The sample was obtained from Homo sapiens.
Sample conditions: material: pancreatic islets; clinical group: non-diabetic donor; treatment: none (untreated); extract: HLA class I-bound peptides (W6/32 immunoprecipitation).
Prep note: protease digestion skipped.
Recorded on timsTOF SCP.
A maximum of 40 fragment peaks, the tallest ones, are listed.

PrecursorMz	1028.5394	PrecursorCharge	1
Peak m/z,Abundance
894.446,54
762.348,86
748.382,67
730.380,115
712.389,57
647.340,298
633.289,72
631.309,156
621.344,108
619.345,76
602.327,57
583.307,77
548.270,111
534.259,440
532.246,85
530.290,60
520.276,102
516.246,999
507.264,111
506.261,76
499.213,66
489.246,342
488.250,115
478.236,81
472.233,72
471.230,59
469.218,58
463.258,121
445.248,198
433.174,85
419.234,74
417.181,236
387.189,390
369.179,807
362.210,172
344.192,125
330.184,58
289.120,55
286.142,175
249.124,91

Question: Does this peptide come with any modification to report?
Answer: No modifications to list.

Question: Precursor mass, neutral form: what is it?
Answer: It comes to 1027.532 Da, via (m/z − 1.00728) × 1.

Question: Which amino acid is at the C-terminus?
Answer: V (valine).

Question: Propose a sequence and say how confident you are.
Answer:
* DAVTFITYV, probability 99%

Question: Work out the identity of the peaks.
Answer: 516.25 b5-H2O, 369.18 b4-H2O, 534.26 b5, 387.19 b4, 647.34 b6, 286.14 b3, 362.21 int TFI, 463.26 int TFIT, 730.38 b7-H2O, 249.12 int TF, 506.26 a5, 619.35 a6, 419.23 int AVTF, 748.38 b7

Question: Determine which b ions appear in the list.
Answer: b3, b4, b5, b6 and b7.

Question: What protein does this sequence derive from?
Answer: Cytoplasmic dynein 1 heavy chain 1 (DYNC1H1, Q14204), residues 1165 to 1173.

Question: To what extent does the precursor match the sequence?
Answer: Computed m/z 1028.5299, giving +9.2 ppm error.

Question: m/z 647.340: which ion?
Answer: m/z: 647.340 | Ion: b6 | Description: the first 6 residues (DAVTFI), charge 1+